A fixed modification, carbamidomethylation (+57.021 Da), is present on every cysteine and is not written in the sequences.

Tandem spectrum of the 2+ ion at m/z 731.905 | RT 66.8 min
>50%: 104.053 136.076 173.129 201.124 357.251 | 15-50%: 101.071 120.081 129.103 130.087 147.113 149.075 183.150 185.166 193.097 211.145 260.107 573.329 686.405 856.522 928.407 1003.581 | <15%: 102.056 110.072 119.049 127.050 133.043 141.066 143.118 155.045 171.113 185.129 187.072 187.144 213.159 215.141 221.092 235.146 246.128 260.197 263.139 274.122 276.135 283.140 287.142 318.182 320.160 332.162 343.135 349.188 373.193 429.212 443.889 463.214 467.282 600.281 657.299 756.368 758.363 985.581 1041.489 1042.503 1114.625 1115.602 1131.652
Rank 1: SLMQFGLLSEPIK (prob. 0.99)
Mods: none | Formula: C67H111N15O19S | Theoretical neutral mass: 1461.7901 Da | Bond coverage: 9 of 12 | Source protein: Maltose/maltodextrin transport system permease protein (HMPREF9195_02127, A0AA87NQ75) | Observed mass: 1461.795 Da | Stretches of unproven order: S1-L2, G6-L7, S9-E10
Peak annotations:
imm Q: 101.07
imm E: 102.06
imm M: 104.05
imm F: 120.08
y1-H2O: 129.10
y1-NH3: 130.09
internal GL-CO: 143.12
y1: 147.11
internal GL: 171.11
a2: 173.13
internal PI-CO: 183.15
b2: 201.12
internal PI: 211.15
internal MQ: 260.11
y2: 260.20
internal QF: 276.14
internal FGL: 318.18
b3: 332.16
y3: 357.25
internal LMQ: 373.19
y5: 573.33
y6: 686.41
y8: 856.52
y9-H2O: 985.58
y9: 1003.58
y10-NH3: 1114.63
y10: 1131.65
Looks chimeric with: NGDGVLGYVLCIGDVGHNDSK, charge 3, m/z 730.35; its peaks: y4 463.21, y6 657.30, y7 756.37, y9 928.41

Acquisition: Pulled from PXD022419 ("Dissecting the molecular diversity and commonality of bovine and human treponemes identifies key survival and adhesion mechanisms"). Recorded for this sample: material: cell pellet. Proteins were subjected to digestion with trypsin. These spectra were measured on Q Exactive.